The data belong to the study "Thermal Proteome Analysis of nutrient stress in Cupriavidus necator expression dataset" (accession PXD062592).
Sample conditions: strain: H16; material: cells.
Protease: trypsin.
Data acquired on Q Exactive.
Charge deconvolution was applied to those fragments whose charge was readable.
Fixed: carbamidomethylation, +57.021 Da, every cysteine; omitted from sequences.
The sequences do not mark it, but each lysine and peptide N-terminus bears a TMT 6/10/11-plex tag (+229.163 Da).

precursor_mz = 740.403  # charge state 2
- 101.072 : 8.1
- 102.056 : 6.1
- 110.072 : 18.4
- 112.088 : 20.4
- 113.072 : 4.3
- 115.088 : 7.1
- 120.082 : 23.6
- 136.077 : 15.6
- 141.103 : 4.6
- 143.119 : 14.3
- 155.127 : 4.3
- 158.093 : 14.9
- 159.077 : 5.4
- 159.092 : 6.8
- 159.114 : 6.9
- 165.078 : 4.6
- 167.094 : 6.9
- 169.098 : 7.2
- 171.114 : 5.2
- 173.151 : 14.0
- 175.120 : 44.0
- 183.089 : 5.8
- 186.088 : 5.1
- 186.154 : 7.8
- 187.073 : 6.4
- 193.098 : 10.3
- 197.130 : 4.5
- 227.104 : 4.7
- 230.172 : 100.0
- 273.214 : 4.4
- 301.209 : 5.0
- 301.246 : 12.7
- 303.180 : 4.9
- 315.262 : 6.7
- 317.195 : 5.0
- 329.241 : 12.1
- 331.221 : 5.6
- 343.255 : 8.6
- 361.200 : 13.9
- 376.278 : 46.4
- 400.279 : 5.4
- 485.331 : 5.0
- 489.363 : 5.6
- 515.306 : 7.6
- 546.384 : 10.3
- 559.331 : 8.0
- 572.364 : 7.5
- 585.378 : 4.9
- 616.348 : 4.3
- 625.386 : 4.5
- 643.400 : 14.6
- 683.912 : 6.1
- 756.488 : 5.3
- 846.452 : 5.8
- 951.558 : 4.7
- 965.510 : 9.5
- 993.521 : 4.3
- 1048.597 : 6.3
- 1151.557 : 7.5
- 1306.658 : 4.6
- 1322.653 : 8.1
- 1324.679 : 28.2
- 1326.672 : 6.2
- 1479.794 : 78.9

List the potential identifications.
VADTLSFAEAAR (almost certain, 99%)

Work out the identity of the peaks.
tag ion (230.172) | y1 (175.120) | Imm-F (120.082) | Imm-R-NH3 (112.088) | y1-NH3 (158.093) | a1 (301.246) | b1 (329.241) | y9 (965.510) | b3 (515.306) | Imm-E (102.056) | y8-H2O (846.452) | b2 (400.279) | y3 (317.195) | b4 (616.348)